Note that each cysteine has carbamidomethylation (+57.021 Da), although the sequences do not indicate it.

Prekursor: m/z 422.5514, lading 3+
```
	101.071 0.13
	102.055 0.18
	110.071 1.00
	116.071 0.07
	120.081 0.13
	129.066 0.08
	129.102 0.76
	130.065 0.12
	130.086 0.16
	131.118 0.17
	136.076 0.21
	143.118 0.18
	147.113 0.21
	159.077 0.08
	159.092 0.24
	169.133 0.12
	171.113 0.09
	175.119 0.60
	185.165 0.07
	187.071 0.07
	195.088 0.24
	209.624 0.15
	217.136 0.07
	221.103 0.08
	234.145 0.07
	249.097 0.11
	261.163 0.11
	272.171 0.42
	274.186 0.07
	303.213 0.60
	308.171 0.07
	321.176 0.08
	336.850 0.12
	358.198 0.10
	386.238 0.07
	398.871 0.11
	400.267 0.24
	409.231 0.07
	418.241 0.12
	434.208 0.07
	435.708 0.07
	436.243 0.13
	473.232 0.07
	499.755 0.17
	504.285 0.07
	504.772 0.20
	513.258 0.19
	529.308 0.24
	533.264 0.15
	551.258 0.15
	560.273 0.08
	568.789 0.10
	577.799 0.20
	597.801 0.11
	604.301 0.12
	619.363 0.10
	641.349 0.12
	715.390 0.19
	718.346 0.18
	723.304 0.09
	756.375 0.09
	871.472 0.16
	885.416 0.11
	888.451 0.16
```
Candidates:
#1 AGEHGVWEKPR (99%)
PTMs: none; Intensity explained: 40%; Backbone bonds with an ion: 9 of 10; Source protein: MARVEL domain-containing protein 3 (MARVELD3, Q96A59); Taxon: Homo sapiens; Precursor neutral mass: 1264.632 Da; Stretches of unproven order: G5-V6
Explained peaks: imm(H) at 110.071, y1 at 175.119, y2 at 272.171, imm(W) at 159.092, y4 at 529.308, y3 at 400.267, y8^2 at 504.772, y5 at 715.390, imm(E) at 102.055, y7 at 871.472, b6 at 551.258, a2 at 101.071, y7^2 at 436.243, y8^3 at 336.850, y10^2 at 597.801, y10^3 at 398.871, y5^2 at 358.198, b2 at 129.066

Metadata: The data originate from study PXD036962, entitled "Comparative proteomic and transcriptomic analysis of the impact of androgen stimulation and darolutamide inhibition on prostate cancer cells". Organism(s): Homo sapiens. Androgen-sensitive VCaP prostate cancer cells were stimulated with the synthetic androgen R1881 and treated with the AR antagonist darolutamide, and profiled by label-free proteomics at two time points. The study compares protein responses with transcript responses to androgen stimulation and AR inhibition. The proteins had been digested by trypsin. The measurements used Q Exactive Plus as the mass spectrometer and HCD for fragmentation.